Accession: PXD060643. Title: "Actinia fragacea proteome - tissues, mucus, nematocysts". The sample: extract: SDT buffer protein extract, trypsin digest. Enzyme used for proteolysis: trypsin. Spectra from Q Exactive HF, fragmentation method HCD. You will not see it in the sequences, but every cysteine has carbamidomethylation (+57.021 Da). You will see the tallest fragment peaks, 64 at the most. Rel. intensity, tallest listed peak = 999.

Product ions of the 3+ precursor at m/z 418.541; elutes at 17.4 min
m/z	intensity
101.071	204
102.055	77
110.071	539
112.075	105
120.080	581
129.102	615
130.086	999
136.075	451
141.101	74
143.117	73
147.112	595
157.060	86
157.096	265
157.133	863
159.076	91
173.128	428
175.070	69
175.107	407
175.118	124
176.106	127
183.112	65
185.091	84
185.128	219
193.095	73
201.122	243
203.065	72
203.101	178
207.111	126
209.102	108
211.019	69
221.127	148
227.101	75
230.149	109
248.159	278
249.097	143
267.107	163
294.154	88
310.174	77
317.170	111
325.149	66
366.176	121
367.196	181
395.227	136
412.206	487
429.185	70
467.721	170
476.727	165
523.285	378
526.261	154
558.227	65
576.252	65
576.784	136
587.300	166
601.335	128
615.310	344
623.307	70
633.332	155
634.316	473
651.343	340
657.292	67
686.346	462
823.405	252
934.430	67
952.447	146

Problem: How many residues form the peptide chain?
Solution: It has 11 residues.

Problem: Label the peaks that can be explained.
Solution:
mz,ion
147.11,y1
248.16,y2
395.23,y3
615.31,y5
686.35,y6
823.41,y7
412.21,y7++
952.45,y8
476.73,y8++
526.26,y9++
576.78,y10++
203.10,b2
129.10,y1-H2O
130.09,y1-NH3
230.15,y2-H2O
934.43,y8-H2O
467.72,y8-H2O++
185.09,b2-H2O
175.11,a2
173.13,int. TV-CO
183.11,int. TV-H2O
201.12,int. TV
209.10,int. HA
249.10,int. EH-H2O
267.11,int. EH
366.18,int. VEH
429.19,int. HAGY
102.06,imm(E)
110.07,imm(H)
120.08,imm(F)
136.08,imm(Y)

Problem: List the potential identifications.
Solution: {"TTVEHAGYFTK": "high"}

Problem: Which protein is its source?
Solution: Uncharacterized protein LOC116298266 (LOC116298266, A0A6P8I4W3, Actinia tenebrosa), residues 388 to 398.

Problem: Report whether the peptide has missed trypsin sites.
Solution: No, none.

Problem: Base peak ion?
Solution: For m/z 130.086, the assignment is y1-NH3: the last residue (K), charge 1+ after loss of ammonia.